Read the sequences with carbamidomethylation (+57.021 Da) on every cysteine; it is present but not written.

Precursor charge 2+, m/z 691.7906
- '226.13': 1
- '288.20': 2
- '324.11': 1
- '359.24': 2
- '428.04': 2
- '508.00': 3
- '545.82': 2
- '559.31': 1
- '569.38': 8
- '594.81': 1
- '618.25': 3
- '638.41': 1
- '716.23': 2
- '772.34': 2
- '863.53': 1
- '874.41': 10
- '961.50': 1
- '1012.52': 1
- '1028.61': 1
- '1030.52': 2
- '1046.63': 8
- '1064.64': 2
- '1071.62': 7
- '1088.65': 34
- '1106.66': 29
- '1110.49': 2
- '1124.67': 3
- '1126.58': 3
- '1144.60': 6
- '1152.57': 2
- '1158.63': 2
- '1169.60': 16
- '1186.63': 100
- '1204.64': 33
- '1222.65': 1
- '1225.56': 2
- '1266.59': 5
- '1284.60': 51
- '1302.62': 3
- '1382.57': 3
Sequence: S[+79.9663]RS[+79.9663]RS[+79.9663]PLAIR (0.90)
PTMs: phosphorylation on S1, phosphorylation on S3 and phosphorylation on S5
Mass error: -0.2 ppm
Intensity explained: 7%
Bonds covered: 4 of 9
Species: Homo sapiens
Observed mass: 1381.567 Da
Peaks accounted for: 288.20 (y2), 359.24 (y3), 569.38 (y5), 324.11 (b2), 638.41 (y6-H3PO4), 961.50 (y8-H3PO4), 559.31 (y9-H3PO4++), 226.13 (b2-H3PO4), 716.23 (b5-H3PO4), 1110.49 (b9-H3PO4), 1382.57 (parent)

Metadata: The material is from Homo sapiens. The proteins had been digested by trypsin. The mass spectrometer used for acquisition was Q Exactive HF-X. Where isotope peaks gave a fragment's charge, it was converted to its singly charged m/z.